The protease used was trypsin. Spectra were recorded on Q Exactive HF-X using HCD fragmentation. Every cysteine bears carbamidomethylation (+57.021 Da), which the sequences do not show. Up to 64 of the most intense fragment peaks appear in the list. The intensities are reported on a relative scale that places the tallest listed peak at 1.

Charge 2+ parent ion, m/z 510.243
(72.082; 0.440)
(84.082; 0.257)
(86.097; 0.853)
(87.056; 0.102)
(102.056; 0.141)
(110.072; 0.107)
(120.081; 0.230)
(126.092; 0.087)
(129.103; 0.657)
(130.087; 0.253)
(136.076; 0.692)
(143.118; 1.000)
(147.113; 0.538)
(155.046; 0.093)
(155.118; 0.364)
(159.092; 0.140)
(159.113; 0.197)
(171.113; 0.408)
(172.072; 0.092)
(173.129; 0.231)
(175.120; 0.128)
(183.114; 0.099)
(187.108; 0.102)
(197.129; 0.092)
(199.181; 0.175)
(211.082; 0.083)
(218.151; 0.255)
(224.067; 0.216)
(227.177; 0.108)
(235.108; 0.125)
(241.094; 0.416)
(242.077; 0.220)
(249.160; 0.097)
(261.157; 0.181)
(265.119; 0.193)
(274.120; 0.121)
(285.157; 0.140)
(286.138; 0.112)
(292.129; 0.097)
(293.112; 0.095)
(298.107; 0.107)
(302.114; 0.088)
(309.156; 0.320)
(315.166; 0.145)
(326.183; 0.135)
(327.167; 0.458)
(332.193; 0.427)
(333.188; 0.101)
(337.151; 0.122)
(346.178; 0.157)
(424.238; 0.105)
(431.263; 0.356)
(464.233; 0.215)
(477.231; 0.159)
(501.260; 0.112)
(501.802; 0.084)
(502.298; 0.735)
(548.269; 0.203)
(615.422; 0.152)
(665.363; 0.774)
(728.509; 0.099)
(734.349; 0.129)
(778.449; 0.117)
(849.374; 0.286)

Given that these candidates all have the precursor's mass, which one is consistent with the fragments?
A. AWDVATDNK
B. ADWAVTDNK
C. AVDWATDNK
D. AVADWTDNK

Answer: C

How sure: 99%
Peak annotations:
| m/z | ion |
|---|---|
| 72.08 | imm. V |
| 84.08 | imm. K-NH3 |
| 87.06 | imm. N |
| 129.10 | y_1-H2O |
| 130.09 | y_1-NH3 |
| 143.12 | a_2 |
| 147.11 | y_1 |
| 159.09 | imm. W |
| 171.11 | b_2 |
| 261.16 | y_2 |
| 286.14 | b_3 |
| 477.23 | y_4 |
| 548.27 | y_5 |
| 734.35 | y_6 |
| 849.37 | y_7 |